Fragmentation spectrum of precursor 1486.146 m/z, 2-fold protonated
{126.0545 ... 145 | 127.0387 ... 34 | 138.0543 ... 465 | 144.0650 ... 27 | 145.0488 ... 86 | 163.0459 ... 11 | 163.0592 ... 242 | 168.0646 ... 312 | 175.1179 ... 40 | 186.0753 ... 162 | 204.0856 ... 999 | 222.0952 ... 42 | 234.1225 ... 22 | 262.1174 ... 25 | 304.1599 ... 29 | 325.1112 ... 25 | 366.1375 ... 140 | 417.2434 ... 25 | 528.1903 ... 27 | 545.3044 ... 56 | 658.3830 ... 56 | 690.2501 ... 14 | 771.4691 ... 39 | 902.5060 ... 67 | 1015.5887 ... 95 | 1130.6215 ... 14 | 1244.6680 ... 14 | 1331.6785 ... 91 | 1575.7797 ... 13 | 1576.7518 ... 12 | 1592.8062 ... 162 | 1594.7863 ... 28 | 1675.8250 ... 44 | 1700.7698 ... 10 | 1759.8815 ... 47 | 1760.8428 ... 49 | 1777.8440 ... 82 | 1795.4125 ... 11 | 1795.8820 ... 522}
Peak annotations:
* 175.1179 = y1 +R
* 304.1599 = y2 +E
* 417.2434 = y3 +L
* 545.3044 = y4 +Q
* 658.3830 = y5 +L
* 771.4691 = y6 +L
* 902.5060 = y7 +M
* 1015.5887 = y8 +I
* 1130.6215 = y9 +D
* 1244.6680 = y10 +N
* 1331.6785 = y11 +S
* 262.1174 = b2 +NF
* 234.1225 = a2
* 138.0543 = HexNAc fragment oxonium
* 144.0650 = HexNAc fragment oxonium
* 168.0646 = HexNAc-2H2O oxonium
* 186.0753 = HexNAc-H2O oxonium
* 204.0856 = HexNAc oxonium
* 366.1375 = HexHexNAc oxonium
* 528.1903 = Hex2HexNAc oxonium
* 1592.8062 = Y0
* 1795.8820 = Y1
Shortlist:
- N(+1378.48)FSNDIMLLQLER: high, 90%
PTMs: an N-glycan of composition HexNAc2Hex6 on N1 | Formula: C121H199N21O62S | Explained intensity: 79% | Bonds covered: 11 of 12 | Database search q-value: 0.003 | Order not fixed by the main ion series: N1-F2

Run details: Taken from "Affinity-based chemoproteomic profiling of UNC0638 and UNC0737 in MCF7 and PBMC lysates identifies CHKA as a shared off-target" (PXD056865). The sample was obtained from Homo sapiens. The sample: strain: peripheral blood mononuclear cells; material: whole cell lysate; extract: affinity pull-down on immobilised UNC0965 (biotinylated UNC0638). The protease here was trypsin. Which instrument? Q Exactive. The software merged each recognised isotope cluster into one peak at charge 1.